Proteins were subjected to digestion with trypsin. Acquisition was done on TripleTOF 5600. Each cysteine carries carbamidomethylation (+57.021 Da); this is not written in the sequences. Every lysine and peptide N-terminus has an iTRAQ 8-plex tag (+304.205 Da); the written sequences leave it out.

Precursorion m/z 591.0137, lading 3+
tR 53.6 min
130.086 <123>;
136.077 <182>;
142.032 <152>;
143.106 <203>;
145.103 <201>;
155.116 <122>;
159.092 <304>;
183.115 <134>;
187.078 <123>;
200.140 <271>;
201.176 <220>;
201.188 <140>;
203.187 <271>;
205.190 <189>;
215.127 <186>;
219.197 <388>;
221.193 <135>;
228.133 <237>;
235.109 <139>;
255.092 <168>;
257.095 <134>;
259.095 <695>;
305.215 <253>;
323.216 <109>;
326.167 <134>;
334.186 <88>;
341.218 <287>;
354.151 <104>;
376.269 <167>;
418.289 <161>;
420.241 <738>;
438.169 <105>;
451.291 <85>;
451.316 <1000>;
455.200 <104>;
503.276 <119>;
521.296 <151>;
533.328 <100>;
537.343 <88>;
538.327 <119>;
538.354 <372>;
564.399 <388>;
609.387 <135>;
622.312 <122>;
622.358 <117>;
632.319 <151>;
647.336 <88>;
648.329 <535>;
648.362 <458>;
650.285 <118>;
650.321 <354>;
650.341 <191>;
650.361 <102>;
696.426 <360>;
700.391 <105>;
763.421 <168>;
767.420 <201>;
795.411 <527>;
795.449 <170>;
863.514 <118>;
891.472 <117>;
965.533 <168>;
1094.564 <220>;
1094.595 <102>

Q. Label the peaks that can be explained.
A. [(451.316, "y1"), (564.399, "y2"), (420.241, "b1"), (533.328, "b2"), (648.362, "b3"), (795.411, "b4"), (965.533, "b6"), (1094.564, "b7"), (767.420, "a4"), (305.215, "whole tag")]

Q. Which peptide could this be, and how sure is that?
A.
- DLDFIGEILK	99%